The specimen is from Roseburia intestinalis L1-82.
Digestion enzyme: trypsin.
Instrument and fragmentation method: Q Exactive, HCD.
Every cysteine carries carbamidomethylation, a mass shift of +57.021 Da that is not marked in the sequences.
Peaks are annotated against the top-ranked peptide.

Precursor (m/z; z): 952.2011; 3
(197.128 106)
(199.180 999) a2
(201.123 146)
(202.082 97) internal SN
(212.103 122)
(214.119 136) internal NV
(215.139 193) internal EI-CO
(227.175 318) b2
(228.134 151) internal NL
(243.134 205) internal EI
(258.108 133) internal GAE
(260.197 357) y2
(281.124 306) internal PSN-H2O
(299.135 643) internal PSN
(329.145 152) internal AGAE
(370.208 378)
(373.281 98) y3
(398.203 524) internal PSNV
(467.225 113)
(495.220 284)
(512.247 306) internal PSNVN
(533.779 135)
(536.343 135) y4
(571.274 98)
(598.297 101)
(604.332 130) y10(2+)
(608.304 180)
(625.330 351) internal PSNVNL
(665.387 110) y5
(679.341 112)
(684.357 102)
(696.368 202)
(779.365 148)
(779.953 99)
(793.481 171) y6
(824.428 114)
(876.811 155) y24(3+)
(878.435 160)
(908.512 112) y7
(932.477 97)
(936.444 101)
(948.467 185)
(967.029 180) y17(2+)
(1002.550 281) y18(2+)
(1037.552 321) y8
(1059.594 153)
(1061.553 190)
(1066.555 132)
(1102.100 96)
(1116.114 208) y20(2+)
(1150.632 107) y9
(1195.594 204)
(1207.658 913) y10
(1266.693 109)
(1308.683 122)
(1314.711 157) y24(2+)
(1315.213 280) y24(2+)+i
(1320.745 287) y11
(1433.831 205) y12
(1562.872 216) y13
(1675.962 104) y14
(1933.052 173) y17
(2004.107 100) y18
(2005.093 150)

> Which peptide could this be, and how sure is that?
IIPSNVNLAGAEIELLGIEDKEYILK
Conf.: 0.99